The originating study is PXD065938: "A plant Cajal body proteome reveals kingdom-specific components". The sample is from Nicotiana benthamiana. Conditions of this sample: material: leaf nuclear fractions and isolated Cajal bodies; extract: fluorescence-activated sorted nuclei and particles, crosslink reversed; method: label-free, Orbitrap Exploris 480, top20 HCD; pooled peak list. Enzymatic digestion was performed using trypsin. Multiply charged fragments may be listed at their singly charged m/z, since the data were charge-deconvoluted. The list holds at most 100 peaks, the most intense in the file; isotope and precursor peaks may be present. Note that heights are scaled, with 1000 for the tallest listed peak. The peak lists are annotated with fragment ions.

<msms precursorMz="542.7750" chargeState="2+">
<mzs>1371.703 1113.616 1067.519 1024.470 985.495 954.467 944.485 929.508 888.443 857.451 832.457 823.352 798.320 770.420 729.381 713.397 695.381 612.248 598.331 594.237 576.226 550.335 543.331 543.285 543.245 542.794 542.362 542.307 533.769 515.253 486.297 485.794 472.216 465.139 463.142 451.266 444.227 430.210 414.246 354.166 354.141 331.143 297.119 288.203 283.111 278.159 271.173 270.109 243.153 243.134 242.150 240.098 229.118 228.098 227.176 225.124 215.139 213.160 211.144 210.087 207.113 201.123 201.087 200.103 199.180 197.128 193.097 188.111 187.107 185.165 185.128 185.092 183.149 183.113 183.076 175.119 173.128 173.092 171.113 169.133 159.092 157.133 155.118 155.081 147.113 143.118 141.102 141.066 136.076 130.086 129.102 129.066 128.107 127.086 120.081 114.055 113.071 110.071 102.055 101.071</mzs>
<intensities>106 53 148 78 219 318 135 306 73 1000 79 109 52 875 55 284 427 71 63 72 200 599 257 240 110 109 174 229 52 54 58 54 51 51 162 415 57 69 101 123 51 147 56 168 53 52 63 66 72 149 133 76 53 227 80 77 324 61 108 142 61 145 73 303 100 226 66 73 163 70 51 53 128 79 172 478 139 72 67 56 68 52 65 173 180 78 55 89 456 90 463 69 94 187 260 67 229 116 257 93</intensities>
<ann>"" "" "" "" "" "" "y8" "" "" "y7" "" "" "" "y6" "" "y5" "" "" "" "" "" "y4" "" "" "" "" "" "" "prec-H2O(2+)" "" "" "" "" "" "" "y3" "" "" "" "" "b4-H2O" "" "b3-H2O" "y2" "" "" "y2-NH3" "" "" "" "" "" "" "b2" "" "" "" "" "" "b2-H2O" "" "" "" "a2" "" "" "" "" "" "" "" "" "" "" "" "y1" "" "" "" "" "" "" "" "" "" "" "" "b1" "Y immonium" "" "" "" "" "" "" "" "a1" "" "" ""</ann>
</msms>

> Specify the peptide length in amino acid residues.
It has 9 residues.

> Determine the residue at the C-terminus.
The residue is arginine (R).

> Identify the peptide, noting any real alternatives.
#1 [Delta:H(2)C(2)]-NSSGYVYLR, probability 90%

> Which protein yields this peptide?
RNA-binding protein 39 (LOC104224912, A0A1U7W8I2, Nicotiana sylvestris), residues 532 to 540; it is shared, with other genes numbering 1.

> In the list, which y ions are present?
y1, y2, y3, y4, y5, y6, y7 and y8.

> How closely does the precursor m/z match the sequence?
The m/z should be 542.7747 in theory, so the error is +0.5 ppm.

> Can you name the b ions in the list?
b1 and b2.